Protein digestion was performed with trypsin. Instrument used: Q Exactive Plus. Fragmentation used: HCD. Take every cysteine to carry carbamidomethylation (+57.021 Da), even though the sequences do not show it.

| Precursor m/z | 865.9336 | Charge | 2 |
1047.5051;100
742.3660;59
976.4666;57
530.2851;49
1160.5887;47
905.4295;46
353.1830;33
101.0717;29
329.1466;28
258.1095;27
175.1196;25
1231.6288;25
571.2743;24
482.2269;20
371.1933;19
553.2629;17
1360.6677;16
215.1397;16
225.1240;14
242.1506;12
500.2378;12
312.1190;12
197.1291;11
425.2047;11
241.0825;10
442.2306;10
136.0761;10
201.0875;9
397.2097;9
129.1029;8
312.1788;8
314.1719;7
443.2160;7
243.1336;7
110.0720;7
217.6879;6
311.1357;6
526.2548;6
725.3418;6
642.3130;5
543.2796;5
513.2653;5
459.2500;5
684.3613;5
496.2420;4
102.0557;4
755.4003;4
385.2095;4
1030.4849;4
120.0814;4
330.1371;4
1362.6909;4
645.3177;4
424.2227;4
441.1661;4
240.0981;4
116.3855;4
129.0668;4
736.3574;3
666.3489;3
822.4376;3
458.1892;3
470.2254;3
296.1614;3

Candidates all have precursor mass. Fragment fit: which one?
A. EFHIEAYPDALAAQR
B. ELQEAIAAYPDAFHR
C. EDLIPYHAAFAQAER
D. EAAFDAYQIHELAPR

Which one? B, ELQEAIAAYPDAFHR.

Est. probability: 0.99
Matched peaks:
Imm-Q: 101.07
a1: 102.06
Imm-H: 110.07
Imm-F: 120.08
Imm-Y: 136.08
y1: 175.12
internal EA: 201.09
a2: 215.14
b2-H2O: 225.12
internal QE-H2O: 240.10
internal LQ: 242.15
b2: 243.13
internal QE: 258.11
internal EAI-H2O: 296.16
internal QEA-H2O: 311.14
y2: 312.18
internal EAI: 314.17
internal QEA: 329.15
b3-H2O: 353.18
b3: 371.19
internal EAIA: 385.21
internal LQEA: 442.23
y3: 459.25
b4-H2O: 482.23
b4: 500.24
y4: 530.29
a5: 543.28
b5-H2O: 553.26
b5: 571.27
y5: 645.32
b6-H2O: 666.35
b6: 684.36
y6-NH3: 725.34
y13-NH3++: 736.36
y6: 742.37
b7: 755.40
y7: 905.43
y8: 976.47
y9-NH3: 1030.48
y9: 1047.51
y10: 1160.59
y11: 1231.63
y12: 1360.67